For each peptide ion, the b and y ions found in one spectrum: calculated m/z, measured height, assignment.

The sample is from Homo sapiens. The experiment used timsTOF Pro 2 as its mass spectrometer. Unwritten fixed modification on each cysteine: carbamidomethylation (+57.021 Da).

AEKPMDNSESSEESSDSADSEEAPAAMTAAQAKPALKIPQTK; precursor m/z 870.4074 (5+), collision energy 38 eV
545.229, 75 (b10²⁺); 562.364, 71 (y10²⁺)
717.788, 94 (b13²⁺); 761.304, 44 (b14²⁺)
783.472, 50 (y15²⁺); 786.345, 44 (b7)
848.993, 38 (y16²⁺); 862.334, 63 (b16²⁺)
873.377, 66 (b8); 884.511, 94 (y17²⁺)
941.368, 58 (b18²⁺); 968.556, 54 (y19²⁺)
995.625, 86 (y9); 998.882, 66 (b19²⁺)
1004.075, 80 (y20²⁺); 1068.596, 51 (y21²⁺)
1089.452, 45 (b10); 1106.919, 96 (b21²⁺)
1133.117, 44 (y22²⁺); 1171.440, 80 (b22²⁺)
1176.484, 94 (b11); 1206.959, 100 (b23²⁺)
1434.569, 55 (b13); 1608.633, 34 (b15)

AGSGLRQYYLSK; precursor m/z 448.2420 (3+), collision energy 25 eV
234.145, 60 (y2); 347.229, 37 (y3)
510.292, 54 (y4); 535.803, 68 (y8²⁺)
542.305, 40 (b6); 564.314, 77 (y9²⁺)
607.830, 90 (y10²⁺); 636.341, 100 (y11²⁺)
670.363, 12 (b7); 801.414, 56 (y6)
957.515, 48 (y7); 996.490, 31 (b9)

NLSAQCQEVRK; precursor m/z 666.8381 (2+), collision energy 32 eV
228.134, 100 (b2); 303.214, 6 (y2)
315.166, 70 (b3); 402.282, 34 (y3)
531.325, 39 (y4); 659.383, 48 (y5)
819.414, 59 (y6); 947.473, 29 (y7)
1018.510, 16 (y8); 1105.542, 51 (y9)

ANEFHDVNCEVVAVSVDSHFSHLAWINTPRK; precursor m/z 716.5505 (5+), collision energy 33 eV
315.130, 23 (b3); 400.267, 14 (y3)
457.764, 26 (y7²⁺); 464.201, 23 (b8²⁺)
493.283, 30 (y8²⁺); 501.314, 9 (y4)
544.217, 24 (b9²⁺); 549.825, 18 (y9²⁺)
599.257, 16 (b5); 608.738, 25 (b10²⁺)
615.357, 53 (y5); 618.354, 23 (y10²⁺)
658.272, 24 (b11²⁺); 714.284, 26 (b6)
728.441, 41 (y6); 735.404, 16 (y12²⁺)
743.325, 13 (b13²⁺); 803.934, 21 (y13²⁺)
813.353, 17 (b7); 847.450, 23 (y14²⁺)
904.963, 18 (y15²⁺); 914.521, 19 (y7)
927.396, 19 (b8); 954.497, 27 (y16²⁺)
985.558, 16 (y8); 998.013, 100 (y17²⁺)
1047.548, 11 (y18²⁺); 1083.066, 25 (y19²⁺)
1087.426, 12 (b9); 1098.642, 20 (y9)
1132.600, 9 (y20²⁺); 1216.469, 21 (b10)
1315.537, 15 (b11); 1322.733, 11 (y11)

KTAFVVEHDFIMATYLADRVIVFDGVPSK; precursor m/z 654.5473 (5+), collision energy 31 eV
331.198, 51 (y3); 424.729, 61 (y8²⁺)
487.287, 30 (y5); 514.264, 58 (b9²⁺)
587.798, 39 (b10²⁺); 602.314, 74 (y6)
644.340, 100 (b11²⁺); 646.392, 23 (b6)
666.370, 39 (y12²⁺); 701.888, 10 (y13²⁺)
709.860, 35 (b12²⁺); 745.379, 35 (b13²⁺)
749.383, 27 (y7); 758.430, 66 (y14²⁺)
775.435, 12 (b7); 795.903, 22 (b14²⁺)
839.962, 52 (y15²⁺); 848.451, 34 (y8)
877.435, 53 (b15²⁺); 890.486, 39 (y16²⁺)
926.004, 33 (y17²⁺); 991.524, 52 (y18²⁺)
1027.521, 16 (b9); 1154.593, 51 (b20²⁺)
1174.589, 27 (b10); 1590.798, 20 (b14)

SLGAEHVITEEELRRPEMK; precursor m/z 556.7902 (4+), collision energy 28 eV
465.271, 63 (y7²⁺); 504.249, 42 (y4)
529.792, 51 (y8²⁺); 594.314, 50 (y9²⁺)
658.835, 68 (y10²⁺); 694.352, 53 (b7)
709.359, 68 (y11²⁺); 765.901, 100 (y12²⁺)
807.436, 40 (b8); 815.435, 49 (y13²⁺)
816.451, 32 (y6); 883.965, 60 (y14²⁺)

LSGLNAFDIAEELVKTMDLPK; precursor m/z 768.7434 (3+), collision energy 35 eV
258.145, 74 (b3); 357.250, 69 (y3)
371.229, 38 (b4); 416.733, 69 (y7²⁺)
466.268, 70 (y8²⁺); 472.277, 47 (y4)
485.272, 45 (b5); 556.309, 69 (b6)
587.331, 43 (y10²⁺); 687.371, 61 (y12²⁺)
704.365, 35 (y6); 743.913, 46 (y13²⁺)
801.426, 90 (y14²⁺); 832.460, 23 (y7)
874.961, 100 (y15²⁺); 910.479, 51 (y16²⁺)
931.488, 5 (b9); 931.528, 5 (y8)
967.501, 98 (y17²⁺); 974.490, 75 (b18²⁺)
1002.525, 35 (b10); 1024.043, 57 (y18²⁺)
1044.612, 25 (y9); 1052.553, 89 (y19²⁺)
1096.069, 46 (y20²⁺); 1131.568, 53 (b11)
1302.697, 25 (y11); 1601.845, 13 (y14)

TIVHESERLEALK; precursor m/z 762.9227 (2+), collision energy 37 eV
314.207, 73 (b3); 451.266, 72 (b4)
573.361, 50 (y5); 580.309, 48 (b5)
729.462, 100 (y6); 858.504, 39 (y7)
945.536, 60 (y8); 1065.569, 49 (b9)
1074.579, 58 (y9); 1211.638, 9 (y10)
1265.648, 48 (b11); 1310.706, 39 (y11)
1378.733, 64 (b12)

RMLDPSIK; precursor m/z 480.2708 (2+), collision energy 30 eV
260.197, 25 (y2); 347.229, 6 (y3)
401.233, 9 (b3); 444.282, 36 (y4)
516.260, 100 (b4); 613.313, 32 (b5)
672.393, 16 (y6); 700.345, 25 (b6)
803.433, 12 (y7); 813.429, 12 (b7)

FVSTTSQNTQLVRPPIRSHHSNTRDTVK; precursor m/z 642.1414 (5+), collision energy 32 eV
247.144, 27 (b2); 334.176, 24 (b3)
347.229, 38 (y3); 360.206, 41 (y6²⁺)
536.271, 32 (b5); 618.357, 18 (y5)
623.304, 51 (b6); 641.318, 27 (y11²⁺)
719.369, 53 (y12²⁺); 719.405, 40 (y6)
731.886, 100 (b13²⁺); 833.448, 17 (y7)
872.964, 57 (y15²⁺); 885.481, 34 (b16²⁺)
920.480, 16 (y8); 966.453, 18 (b9)
1057.538, 16 (y9); 1194.597, 5 (y10)